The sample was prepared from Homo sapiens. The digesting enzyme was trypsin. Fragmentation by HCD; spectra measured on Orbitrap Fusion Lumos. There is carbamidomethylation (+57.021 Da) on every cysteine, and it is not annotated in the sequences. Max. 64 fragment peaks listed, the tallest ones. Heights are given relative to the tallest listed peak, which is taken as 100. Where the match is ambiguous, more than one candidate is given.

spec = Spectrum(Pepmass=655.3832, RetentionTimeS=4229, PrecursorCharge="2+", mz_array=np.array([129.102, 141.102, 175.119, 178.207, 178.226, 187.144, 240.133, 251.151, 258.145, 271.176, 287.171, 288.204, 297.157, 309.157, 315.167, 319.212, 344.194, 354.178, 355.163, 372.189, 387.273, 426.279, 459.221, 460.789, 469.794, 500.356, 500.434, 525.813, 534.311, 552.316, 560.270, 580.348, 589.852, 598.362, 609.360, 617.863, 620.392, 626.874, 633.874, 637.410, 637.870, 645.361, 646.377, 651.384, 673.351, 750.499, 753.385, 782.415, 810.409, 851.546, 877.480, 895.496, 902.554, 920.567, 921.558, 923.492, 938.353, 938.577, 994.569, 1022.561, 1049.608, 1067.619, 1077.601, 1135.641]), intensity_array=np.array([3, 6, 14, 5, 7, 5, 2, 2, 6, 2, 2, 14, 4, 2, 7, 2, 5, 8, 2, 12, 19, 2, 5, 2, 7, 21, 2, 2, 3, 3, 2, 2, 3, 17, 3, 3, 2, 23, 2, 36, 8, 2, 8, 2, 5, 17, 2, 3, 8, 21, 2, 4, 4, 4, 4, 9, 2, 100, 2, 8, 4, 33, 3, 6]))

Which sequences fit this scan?
1) K[+114.0429]ESTLHLVLR: near certain, 99%

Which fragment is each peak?
| m/z | ion |
|---|---|
| 938.577 | y8 |
| 637.410 | y5 |
| 1067.619 | y9 |
| 851.546 | y7 |
| 500.356 | y4 |
| 387.273 | y3 |
| 750.499 | y6 |
| 288.204 | y2 |
| 175.119 | y1 |
| 372.189 | b2 |
| 923.492 | b7 |
| 354.178 | b2-H2O |
| 810.409 | b6 |
| 1022.561 | b8 |
| 646.377 | precursor-H2O(2+) |
| 469.794 | y8(2+) |
| 1135.641 | b9 |
| 673.351 | b5 |
| 344.194 | a2 |
| 459.221 | b3 |
| 920.567 | y8-H2O |
| 1049.608 | y9-H2O |
| 895.496 | a7 |
| 921.558 | y8-NH3 |
| 782.415 | a6 |
| 534.311 | y9(2+) |
| 560.270 | b4 |
| 319.212 | y5(2+) |
| 645.361 | a5 |
| 271.176 | y2-NH3 |
| 251.151 | LH internal |
| 620.392 | y5-NH3 |
| 426.279 | y7(2+) |
| 994.569 | a8 |
| 460.789 | y8-H2O(2+) |
| 355.163 | b2-NH3 |

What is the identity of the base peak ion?
At m/z 938.577: y8, corresponding to the last 8 residues (STLHLVLR), charge 1+.

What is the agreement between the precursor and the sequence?
The error is +0.4 ppm, given a calculated m/z of 655.3830.

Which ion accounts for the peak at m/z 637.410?
m/z 637.410: y5, the last 5 residues (HLVLR), charge 1+.